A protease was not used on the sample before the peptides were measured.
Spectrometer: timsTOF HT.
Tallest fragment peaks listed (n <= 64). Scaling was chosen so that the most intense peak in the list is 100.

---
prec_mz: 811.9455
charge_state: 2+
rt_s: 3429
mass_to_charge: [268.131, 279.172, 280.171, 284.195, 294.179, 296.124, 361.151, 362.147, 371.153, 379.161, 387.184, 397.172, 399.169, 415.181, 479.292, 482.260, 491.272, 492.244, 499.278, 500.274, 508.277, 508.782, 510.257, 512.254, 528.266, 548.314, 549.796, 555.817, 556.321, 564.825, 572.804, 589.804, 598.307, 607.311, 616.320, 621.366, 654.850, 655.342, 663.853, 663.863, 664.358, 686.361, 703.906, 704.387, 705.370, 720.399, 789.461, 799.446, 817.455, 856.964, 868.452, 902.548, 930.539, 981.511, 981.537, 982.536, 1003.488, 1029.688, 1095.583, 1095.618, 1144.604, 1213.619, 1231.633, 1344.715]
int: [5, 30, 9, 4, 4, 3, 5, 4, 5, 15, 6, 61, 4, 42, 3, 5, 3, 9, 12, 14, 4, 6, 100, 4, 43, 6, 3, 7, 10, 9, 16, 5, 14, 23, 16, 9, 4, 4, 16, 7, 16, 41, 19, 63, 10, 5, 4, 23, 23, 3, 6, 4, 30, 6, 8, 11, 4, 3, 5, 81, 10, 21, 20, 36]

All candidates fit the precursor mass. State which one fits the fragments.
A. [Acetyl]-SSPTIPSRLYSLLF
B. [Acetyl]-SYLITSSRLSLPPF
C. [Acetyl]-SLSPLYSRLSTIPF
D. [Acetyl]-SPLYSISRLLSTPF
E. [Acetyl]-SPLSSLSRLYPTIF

[Acetyl]-SSPTIPSRLYSLLF, labeled A. Count of matched b and y ions: 14 for A, 0 for B, 0 for C, 0 for D and 2 for E.

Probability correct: 99%
Annotated peaks:
b(5)-H2O: 510.257
y(9): 1095.618
b(4)-H2O: 397.172
b(5): 528.266
b(4): 415.181
b(12): 1344.715
y(2): 279.172
b(6)-H2O: 607.311
b(11)-H2O: 1213.619
b(11): 1231.633
y(12)++: 703.906
b(11)++: 616.320
b(12)-H2O++ iso1: 664.358
b(12)-H2O++: 663.853
b(10)++: 572.804
a(5): 500.274
b(10): 1144.604
b(9): 981.537
y(9)++: 548.314
b(8): 868.452
b(13)-H2O++: 720.399
b(3)-H2O: 296.124
b(9)++: 491.272